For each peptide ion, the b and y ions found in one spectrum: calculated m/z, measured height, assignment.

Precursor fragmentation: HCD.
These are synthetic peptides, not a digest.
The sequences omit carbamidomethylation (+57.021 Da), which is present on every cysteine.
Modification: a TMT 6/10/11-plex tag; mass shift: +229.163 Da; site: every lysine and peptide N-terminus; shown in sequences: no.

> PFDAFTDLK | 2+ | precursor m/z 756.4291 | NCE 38
[327.223, 20] b1
[376.276, 380] y1
[474.291, 130] b2
[489.360, 930] y2
[589.318, 1000] b3
[604.387, 130] y3
[660.355, 220] b4
[705.434, 180] y4
[807.424, 140] b5
[852.503, 150] y5
[908.472, 60] b6
[923.540, 390] y6
[1023.498, 410] b7
[1038.567, 80] y7
[1136.583, 80] b8
[1185.635, 40] y8

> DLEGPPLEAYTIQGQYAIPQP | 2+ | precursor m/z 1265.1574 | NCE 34
[341.182, 1000] y3
[345.197, 140] b1
[454.266, 120] y4
[587.324, 260] b3
[644.345, 250] b4
[951.535, 260] b7
[1080.578, 470] b8
[1151.615, 340] b9
[1314.678, 270] b10
[1415.726, 220] b11
[1528.810, 190] b12
[1656.868, 150] b13

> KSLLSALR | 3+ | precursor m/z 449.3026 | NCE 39
[175.119, 1000] y1
[288.203, 40] y2
[294.218, 130] b1^2
[337.734, 210] b2^2
[359.240, 40] y3
[394.276, 350] b3^2
[446.272, 130] y4
[450.818, 350] b4^2
[494.334, 790] b5^2
[529.852, 400] b6^2
[559.356, 150] y5
[586.394, 110] b7^2
[672.440, 30] y6
[759.472, 90] y7
[787.544, 10] b3
[987.660, 20] b5

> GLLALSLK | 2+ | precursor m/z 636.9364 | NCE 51
[287.192, 1000] b1
[376.276, 260] y1
[400.276, 890] b2
[489.360, 80] y2
[513.360, 600] b3
[576.392, 100] y3
[584.397, 390] b4
[689.476, 30] y4
[697.481, 70] b5
[760.513, 20] y5
[784.513, 30] b6

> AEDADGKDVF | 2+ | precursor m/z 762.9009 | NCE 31
[166.086, 20] y1
[301.207, 80] b1
[430.250, 80] b2
[545.277, 340] b3
[573.314, 90] b7^2
[616.314, 50] b4
[630.827, 1000] b8^2
[680.361, 320] b9^2
[731.341, 470] b5
[737.440, 30] y4
[794.461, 480] y5
[909.488, 60] y6
[980.525, 300] y7
[1095.552, 100] y8
[1224.595, 70] y9

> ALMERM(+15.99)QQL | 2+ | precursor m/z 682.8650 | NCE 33
[260.160, 125] y2
[301.207, 500] b1
[414.291, 375] b2
[415.741, 250] b5^2
[545.332, 250] b3
[617.318, 250] b8^2
[674.374, 1000] b4

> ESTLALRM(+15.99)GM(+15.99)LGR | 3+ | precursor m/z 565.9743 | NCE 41
[175.119, 550] y1
[232.140, 220] y2
[345.224, 210] y3
[359.213, 240] b1
[446.245, 170] b2
[492.260, 30] y4
[500.803, 290] b7^2
[547.292, 770] b3
[549.281, 120] y5
[574.321, 20] b8^2
[602.831, 60] b9^2
[660.377, 790] b4
[676.349, 30] b10^2
[731.414, 1000] b5
[732.891, 10] b11^2
[844.498, 350] b6

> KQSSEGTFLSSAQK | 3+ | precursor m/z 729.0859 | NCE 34
[252.671, 20] y2^2
[288.189, 20] y3^2
[294.218, 40] b1^2
[358.247, 50] b2^2
[375.221, 10] y5^2
[376.276, 340] y1
[401.763, 60] b3^2
[445.279, 80] b4^2
[504.334, 320] y2
[509.800, 270] b5^2
[538.311, 250] b6^2
[575.371, 290] y3
[587.428, 60] b1
[588.835, 810] b7^2
[662.369, 1000] b8^2
[715.487, 20] b2
[718.911, 550] b9^2
[749.435, 720] y5
[762.427, 220] b10^2
[805.943, 70] b11^2
[841.462, 50] b12^2
[862.520, 190] y6
[889.551, 10] b4
[905.491, 30] b13^2
[1009.588, 70] y7
[1018.593, 40] b5
[1075.615, 30] b6
[1110.636, 10] y8
[1167.657, 40] y9
[1176.662, 30] b7
[1323.731, 20] b8
[1436.815, 10] b9

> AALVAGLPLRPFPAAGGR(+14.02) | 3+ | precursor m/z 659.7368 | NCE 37
[189.135, 320] y1
[223.130, 40] y5^2
[246.156, 30] y2
[271.656, 60] y6^2
[301.207, 600] b1
[303.178, 40] y3
[372.244, 590] b2
[374.215, 50] y4
[393.716, 20] y8^2
[445.252, 20] y5
[471.767, 20] y9^2
[485.328, 700] b3
[542.305, 240] y6
[576.835, 50] y11^2
[584.397, 490] b4
[596.392, 80] b10^2
[655.434, 280] b5
[661.888, 40] y13^2
[689.373, 50] y7
[697.407, 80] y14^2
[712.456, 1000] b6
[718.453, 50] b12^2
[746.941, 60] y15^2
[786.426, 660] y8
[803.483, 80] y16^2
[825.540, 410] b7
[838.016, 20] b15^2
[839.002, 70] y17^2
[866.527, 40] b16^2
[895.038, 40] b17^2
[1035.676, 40] b9

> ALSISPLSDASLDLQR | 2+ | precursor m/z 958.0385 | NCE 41
[175.119, 520] y1
[301.207, 950] b1
[303.178, 100] y2
[414.291, 600] b2
[416.262, 1000] y3
[501.323, 970] b3
[531.289, 90] y4
[614.407, 310] b4
[644.373, 40] y5
[701.440, 420] b5
[731.405, 60] y6
[798.492, 10] b6
[802.442, 630] y7
[911.576, 60] b7
[917.469, 50] y8
[998.608, 20] b8
[1004.501, 50] y9
[1113.635, 70] b9
[1117.585, 30] y10
[1184.672, 20] b10
[1214.638, 140] y11
[1271.704, 30] b11
[1301.670, 110] y12
[1414.754, 30] y13
[1499.815, 20] b13
[1501.786, 50] y14
[1614.870, 30] y15

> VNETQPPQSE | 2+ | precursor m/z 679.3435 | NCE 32
[148.060, 30] y1
[235.092, 50] y2
[329.239, 30] b1
[363.151, 10] y3
[443.282, 20] b2
[460.204, 120] y4
[557.257, 780] y5
[572.324, 100] b3
[673.372, 220] b4
[801.430, 1000] b5
[898.483, 20] b6
[1123.594, 30] b8

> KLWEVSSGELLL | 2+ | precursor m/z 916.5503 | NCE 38
[245.186, 60] y2
[587.428, 70] b1
[601.371, 170] b6^2
[644.887, 110] b7^2
[673.398, 300] b8^2
[700.512, 40] b2
[737.919, 1000] b9^2
[794.461, 180] b10^2
[851.003, 20] b11^2
[886.591, 30] b3
[1015.634, 70] b4
[1114.703, 40] b5
[1201.734, 20] b6
[1345.788, 20] b8
[1474.831, 50] b9

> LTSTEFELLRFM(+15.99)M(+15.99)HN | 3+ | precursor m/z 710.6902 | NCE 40
[133.061, 150] y1
[270.120, 290] y2
[343.254, 350] b1
[417.155, 30] y3
[444.302, 160] b2
[531.334, 250] b3
[632.382, 360] b4
[710.406, 550] b10^2
[761.424, 1000] b5
[783.940, 300] b11^2
[857.458, 260] b12^2
[908.493, 210] b6
[1037.535, 300] b7
[1150.619, 80] b8
[1263.703, 40] b9

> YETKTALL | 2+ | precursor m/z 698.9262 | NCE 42
[245.186, 50] y2
[393.234, 710] b1
[490.794, 370] b4^2
[522.276, 950] b2
[541.318, 1000] b5^2
[576.837, 890] b6^2
[623.324, 430] b3
[633.379, 280] b7^2
[774.529, 150] y5
[875.576, 210] y6
[1004.619, 140] y7
[1081.629, 110] b5